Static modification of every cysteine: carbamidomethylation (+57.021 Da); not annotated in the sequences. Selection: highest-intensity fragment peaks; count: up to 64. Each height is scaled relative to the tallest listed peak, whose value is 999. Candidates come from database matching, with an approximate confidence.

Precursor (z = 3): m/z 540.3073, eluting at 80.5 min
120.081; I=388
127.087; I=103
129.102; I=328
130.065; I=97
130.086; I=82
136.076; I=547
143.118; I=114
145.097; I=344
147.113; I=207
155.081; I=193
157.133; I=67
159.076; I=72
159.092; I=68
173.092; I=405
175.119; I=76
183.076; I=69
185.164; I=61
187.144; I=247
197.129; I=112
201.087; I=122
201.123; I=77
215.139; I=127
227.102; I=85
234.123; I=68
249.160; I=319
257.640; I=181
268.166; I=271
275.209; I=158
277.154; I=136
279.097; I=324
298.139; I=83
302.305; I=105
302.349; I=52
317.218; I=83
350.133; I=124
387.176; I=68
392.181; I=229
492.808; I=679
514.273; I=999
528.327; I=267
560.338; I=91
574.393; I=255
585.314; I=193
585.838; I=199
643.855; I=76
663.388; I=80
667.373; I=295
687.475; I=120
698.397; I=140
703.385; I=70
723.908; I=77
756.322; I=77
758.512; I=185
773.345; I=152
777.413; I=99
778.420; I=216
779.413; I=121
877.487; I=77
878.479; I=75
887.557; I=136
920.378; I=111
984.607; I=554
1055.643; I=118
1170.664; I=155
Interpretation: ATLYDAPEAISLVKK
Assignment confidence: 0.99
Modifications: none
Theoretical neutral mass: 1617.8978 Da
Error: +1.4 ppm
Backbone bonds with an ion: 11 of 14
Stretches of unproven order: A1-T2, S11-V13
Peaks accounted for:
129.10,y1-H2O
130.09,y1-NH3
136.08,imm(Y)
145.10,a2
147.11,y1
155.08,b2-H2O
173.09,b2
183.08,internal EA-H2O
187.14,internal TL-CO
197.13,internal TL-H2O
201.09,internal EA
201.12,internal IS
215.14,internal TL
227.10,internal PE
249.16,internal LY-CO
268.17,b3-H2O
275.21,y2
277.15,internal LY
279.10,internal YD
298.14,internal APE
350.13,internal YDA
392.18,internal LYD
492.81,y9++
528.33,y10++
574.39,y5
585.84,y11++
667.37,y12++
687.48,y6
723.91,y13++
758.51,y7
887.56,y8
984.61,y9
1055.64,y10
1170.66,y11

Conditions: Digestion enzyme: trypsin.